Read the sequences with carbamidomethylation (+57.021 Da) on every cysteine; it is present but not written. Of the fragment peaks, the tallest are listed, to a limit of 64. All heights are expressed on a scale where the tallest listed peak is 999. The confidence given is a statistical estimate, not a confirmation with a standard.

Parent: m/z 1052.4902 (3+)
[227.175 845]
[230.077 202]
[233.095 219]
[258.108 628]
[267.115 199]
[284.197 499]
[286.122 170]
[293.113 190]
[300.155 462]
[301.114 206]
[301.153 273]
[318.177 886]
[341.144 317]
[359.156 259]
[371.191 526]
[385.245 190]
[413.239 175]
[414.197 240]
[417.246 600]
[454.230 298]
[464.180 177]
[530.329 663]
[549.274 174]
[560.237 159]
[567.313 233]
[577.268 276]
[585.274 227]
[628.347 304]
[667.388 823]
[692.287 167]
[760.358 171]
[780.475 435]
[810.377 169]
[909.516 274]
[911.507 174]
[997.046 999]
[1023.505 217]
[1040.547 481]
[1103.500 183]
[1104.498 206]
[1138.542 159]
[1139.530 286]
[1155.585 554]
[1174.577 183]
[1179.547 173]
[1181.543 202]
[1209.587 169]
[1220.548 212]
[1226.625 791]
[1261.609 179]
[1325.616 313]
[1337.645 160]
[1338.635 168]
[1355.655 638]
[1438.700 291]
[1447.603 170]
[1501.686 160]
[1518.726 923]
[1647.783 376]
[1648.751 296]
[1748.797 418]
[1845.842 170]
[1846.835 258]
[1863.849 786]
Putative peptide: ILGEATMYADNIDTEYEADMELHLVNGK
Reliability: firm, 99%
Modifications: none
Elemental formula: C136H211N33O49S2
Calculated mass: 3154.4475 Da
Residues whose order the peaks leave open: A5-M7, Y8-A9, D10-N11, N26-K28
Matched peaks: b2 227.175 | int(DN) 230.077 | int(TM) 233.095 | int(GEA) 258.108 | b3 284.197 | int(EY) 293.113 | int(LGE) 300.155 | int(ADN) 301.114 | y3-NH3 301.153 | y3 318.177 | int(GEAT) 359.156 | int(LGEA) 371.191 | a4 385.245 | b4 413.239 | int(ADNI) 414.197 | y4 417.246 | int(YADN) 464.180 | y5 530.329 | b6-H2O 567.313 | y6 667.388 | y7 780.475 | y8 909.516 | y9 1040.547 | y19 2+ 1103.500 | y10-NH3 1138.542 | y10 1155.585 | b11 1179.547 | y11-NH3 1209.587 | y21 2+ 1220.548 | y11 1226.625 | y12-H2O 1337.645 | y12-NH3 1338.635 | y12 1355.655 | y13-NH3 1501.686 | y13 1518.726 | y14 1647.783 | y15 1748.797 | y16-H2O 1845.842 | y16-NH3 1846.835 | y16 1863.849

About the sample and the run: The material is from Dreissena polymorpha. Digestion was done with trypsin. Spectra were acquired on Q Exactive.